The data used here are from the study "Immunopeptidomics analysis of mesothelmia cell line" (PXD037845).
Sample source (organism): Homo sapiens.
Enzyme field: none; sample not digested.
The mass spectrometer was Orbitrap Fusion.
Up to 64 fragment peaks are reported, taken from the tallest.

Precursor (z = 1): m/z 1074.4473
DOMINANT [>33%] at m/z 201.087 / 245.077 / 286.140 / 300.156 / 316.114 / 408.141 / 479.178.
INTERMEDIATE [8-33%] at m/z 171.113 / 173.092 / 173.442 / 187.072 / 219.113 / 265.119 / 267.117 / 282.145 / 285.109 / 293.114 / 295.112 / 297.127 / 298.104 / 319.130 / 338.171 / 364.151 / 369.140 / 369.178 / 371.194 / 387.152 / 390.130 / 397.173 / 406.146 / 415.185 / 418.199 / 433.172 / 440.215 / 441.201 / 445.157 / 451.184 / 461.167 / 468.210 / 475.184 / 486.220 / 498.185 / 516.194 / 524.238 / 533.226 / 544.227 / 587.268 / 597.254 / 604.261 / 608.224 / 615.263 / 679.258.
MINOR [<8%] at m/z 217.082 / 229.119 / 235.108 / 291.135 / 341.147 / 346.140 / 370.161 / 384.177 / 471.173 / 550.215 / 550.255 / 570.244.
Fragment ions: y2+ +MF 297.127, b2+ +AE 201.087, b3+ +V 300.156, b4+ +A 371.194, b5+ +D 486.220, b6+ +E 615.263, b5-H2O+ 468.210, b6-H2O+ 597.254, a2+ 173.092, a6+ 587.268, int(VAD) 286.140, int(ADE-H2O) 298.104, int(ADE) 316.114, int(DEY-H2O) 390.130, int(DEY) 408.141, int(EVAD) 415.185, int(ADEY) 479.178
Sequences that fit:
#1 AEVADEYMF - 99%
Modified residues: none | Explained intensity: 46% | Bond coverage: 6 of 8 | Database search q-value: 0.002 | From protein: Lysine-specific demethylase 4A (KDM4A, O75164) | Residues: 577-585 | Species: Homo sapiens